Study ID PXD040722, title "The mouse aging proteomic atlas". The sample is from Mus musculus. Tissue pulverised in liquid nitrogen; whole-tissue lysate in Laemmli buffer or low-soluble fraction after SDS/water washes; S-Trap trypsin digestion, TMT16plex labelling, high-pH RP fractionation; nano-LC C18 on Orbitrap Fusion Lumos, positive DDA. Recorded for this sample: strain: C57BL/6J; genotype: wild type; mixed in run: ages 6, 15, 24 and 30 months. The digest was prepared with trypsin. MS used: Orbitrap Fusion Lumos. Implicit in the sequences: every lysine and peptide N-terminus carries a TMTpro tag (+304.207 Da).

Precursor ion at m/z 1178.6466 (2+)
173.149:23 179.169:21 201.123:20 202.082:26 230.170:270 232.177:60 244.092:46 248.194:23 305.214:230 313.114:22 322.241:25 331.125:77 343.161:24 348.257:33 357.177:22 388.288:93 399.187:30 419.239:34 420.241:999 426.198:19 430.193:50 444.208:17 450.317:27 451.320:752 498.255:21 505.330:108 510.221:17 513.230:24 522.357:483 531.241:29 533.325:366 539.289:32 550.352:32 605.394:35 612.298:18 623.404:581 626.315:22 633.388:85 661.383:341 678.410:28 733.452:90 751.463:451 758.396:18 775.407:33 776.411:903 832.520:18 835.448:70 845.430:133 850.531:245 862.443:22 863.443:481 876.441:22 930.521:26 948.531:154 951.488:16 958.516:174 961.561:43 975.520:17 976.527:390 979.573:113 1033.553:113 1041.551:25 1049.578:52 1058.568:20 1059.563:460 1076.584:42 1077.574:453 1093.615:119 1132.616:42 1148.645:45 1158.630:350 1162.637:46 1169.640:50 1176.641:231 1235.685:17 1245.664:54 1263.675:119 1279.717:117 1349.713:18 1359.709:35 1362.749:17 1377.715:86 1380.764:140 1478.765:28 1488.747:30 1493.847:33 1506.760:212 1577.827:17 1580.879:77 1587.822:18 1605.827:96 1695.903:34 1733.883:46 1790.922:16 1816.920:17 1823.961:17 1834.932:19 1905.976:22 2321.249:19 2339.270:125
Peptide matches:
1. DIQDSLTVSNEVQTAK: 99%
PTMs: only the fixed ones | Molecular formula: C88[13C]14H172N22[15N]4O36 | Bond coverage: 15 of 15 | Protein: F-actin-capping protein subunit alpha-2 (Capza2, P47754) | Location: 211-226 | Species: Mus musculus | Observed mass: 2355.279 Da | Order not fixed by the main ion series: none
Matched peaks: 451.320 -> y1; 522.357 -> y2; 623.404 -> y3; 751.463 -> y4; 850.531 -> y5; 979.573 -> y6; 1093.615 -> y7; 1279.717 -> y9; 1380.764 -> y10; 1493.847 -> y11; 1580.879 -> y12; 1695.903 -> y13; 1823.961 -> y14; 420.241 -> b1; 533.325 -> b2; 661.383 -> b3; 776.411 -> b4; 863.443 -> b5; 976.527 -> b6; 1077.574 -> b7; 1176.641 -> b8; 1263.675 -> b9; 1377.715 -> b10; 1506.760 -> b11; 1605.827 -> b12; 1733.883 -> b13; 1834.932 -> b14; 1905.976 -> b15; 605.394 -> y3-H2O; 733.452 -> y4-H2O; 832.520 -> y5-H2O; 961.561 -> y6-H2O; 1076.584 -> y7-NH3; 1162.637 -> y8-H2O; 1362.749 -> y10-H2O; 758.396 -> b4-H2O; 845.430 -> b5-H2O; 958.516 -> b6-H2O; 1059.563 -> b7-H2O; 1158.630 -> b8-H2O; 1245.664 -> b9-H2O; 1359.709 -> b10-H2O; 1488.747 -> b11-H2O; 1587.822 -> b12-H2O; 1816.920 -> b14-H2O; 505.330 -> a2; 633.388 -> a3; 835.448 -> a5; 948.531 -> a6; 1049.578 -> a7; 1148.645 -> a8; 1235.685 -> a9; 1349.713 -> a10; 1478.765 -> a11; 1577.827 -> a12; 1169.640 -> p-H2O(2+); 201.123 -> int. SL; 202.082 -> int. SN; 244.092 -> int. QD; 313.114 -> int. QDS-H2O; 331.125 -> int. QDS; 343.161 -> int. NEV; 357.177 -> int. IQD; 430.193 -> int. VSNE; 444.208 -> int. IQDS; 305.214 -> whole tag